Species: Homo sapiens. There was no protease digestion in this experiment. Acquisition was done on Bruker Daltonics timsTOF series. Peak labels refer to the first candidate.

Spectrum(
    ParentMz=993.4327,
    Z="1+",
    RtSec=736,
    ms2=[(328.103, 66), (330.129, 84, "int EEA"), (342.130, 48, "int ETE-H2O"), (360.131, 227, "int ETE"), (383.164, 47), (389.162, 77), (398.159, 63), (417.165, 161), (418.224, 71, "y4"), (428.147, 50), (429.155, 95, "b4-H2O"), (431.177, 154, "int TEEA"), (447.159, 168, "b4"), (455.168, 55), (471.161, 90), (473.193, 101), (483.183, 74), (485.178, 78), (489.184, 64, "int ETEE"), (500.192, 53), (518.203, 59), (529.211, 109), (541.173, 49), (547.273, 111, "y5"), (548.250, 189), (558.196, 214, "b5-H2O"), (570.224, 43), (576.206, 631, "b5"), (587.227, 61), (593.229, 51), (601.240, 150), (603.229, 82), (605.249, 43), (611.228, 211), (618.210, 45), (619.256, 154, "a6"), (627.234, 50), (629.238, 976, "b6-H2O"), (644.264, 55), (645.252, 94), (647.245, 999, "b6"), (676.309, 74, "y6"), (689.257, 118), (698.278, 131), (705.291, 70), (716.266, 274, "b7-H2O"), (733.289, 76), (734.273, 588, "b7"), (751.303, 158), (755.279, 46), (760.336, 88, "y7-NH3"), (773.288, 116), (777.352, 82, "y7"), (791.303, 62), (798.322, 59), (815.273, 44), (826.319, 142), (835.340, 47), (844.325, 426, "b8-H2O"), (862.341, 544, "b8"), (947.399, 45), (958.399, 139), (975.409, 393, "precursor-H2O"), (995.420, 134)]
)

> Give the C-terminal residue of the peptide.
Leucine or isoleucine, symbol L/I.

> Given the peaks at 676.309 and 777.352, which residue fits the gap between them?
With a residue mass of 101.048, threonine (T) matches the gap of 101.043.

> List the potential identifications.
SETEEASQL (99%)

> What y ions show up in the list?
y4, y5, y6 and y7.

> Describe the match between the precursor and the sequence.
The calculated value is m/z 993.4371, and the resulting error is -4.4 ppm.

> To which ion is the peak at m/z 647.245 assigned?
The peak at m/z 647.245 belongs to b6, i.e. the first 6 residues (SETEEA), charge 1+.